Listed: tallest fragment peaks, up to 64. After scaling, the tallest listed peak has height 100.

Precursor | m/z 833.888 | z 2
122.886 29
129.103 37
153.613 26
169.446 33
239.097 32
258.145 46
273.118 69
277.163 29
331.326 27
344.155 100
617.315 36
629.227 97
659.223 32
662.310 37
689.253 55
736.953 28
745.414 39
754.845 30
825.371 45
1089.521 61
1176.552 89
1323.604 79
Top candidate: SANAFSNDDKNQVEK (prob. 99%)
Modifications: none
Theoretical neutral mass: 1665.7594 Da
Intensity explained: 63%
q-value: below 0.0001
Protein match: Spore cortex protein (BATR1942_11680, A0ABM5LZT9)
Residues: 159-173
Protein's organism: Bacillus atrophaeus
Stretches of unproven order: S1-A2, N7-D9, N11-K15
Interpreted peaks:
ion	m/z
y(1)-H2O	129.10
y(2)-H2O	258.15
b(3)	273.12
b(4)	344.16
y(5)	617.32
y(11)²⁺	662.31
y(6)	745.41
y(13)²⁺	754.85
precursor-NH3²⁺	825.37
y(9)	1089.52
y(10)	1176.55
y(11)	1323.60

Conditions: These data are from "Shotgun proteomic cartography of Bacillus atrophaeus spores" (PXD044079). Species of origin: Bacillus atrophaeus ATCC 9372. Digestion was done with trypsin. Instrument | Q Exactive HF.